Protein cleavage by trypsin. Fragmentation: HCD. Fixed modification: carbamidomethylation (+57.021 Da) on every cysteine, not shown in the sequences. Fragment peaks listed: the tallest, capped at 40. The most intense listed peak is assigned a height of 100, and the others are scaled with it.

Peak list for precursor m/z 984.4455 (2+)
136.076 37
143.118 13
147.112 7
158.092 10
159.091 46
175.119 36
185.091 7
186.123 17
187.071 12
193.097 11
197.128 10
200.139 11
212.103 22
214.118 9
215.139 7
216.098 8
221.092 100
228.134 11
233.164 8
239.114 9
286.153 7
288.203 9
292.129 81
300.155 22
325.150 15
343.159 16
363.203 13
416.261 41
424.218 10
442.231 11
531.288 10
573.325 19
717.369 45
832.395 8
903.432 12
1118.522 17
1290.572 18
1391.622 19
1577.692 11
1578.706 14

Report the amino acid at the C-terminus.
Arginine, R.

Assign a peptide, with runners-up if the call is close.
1) YGAVWTGDNTADWDQLR [99%]

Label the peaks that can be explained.
ion	m/z
imm(Y)	136.076
y1-NH3	158.092
imm(W)	159.091
y1	175.119
internal AD	187.071
a2	193.097
internal NT	216.098
b2	221.092
internal GAV	228.134
internal VW	286.153
y2	288.203
b3	292.129
y3	416.261
y4	531.288
y5	717.369
y6	832.395
y7	903.432
y9	1118.522
y11	1290.572
y12	1391.622
y13	1577.692
y13 13C	1578.706

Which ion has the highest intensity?
Ion b2 is the peak at m/z 221.092: the first 2 residues (YG), charge 1+.

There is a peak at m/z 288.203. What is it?
The peak at m/z 288.203 belongs to y2, i.e. the last 2 residues (LR), charge 1+.

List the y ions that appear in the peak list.
y1, y2, y3, y4, y5, y6, y7, y9, y11, y12 and y13.

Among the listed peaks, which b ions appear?
b2 and b3.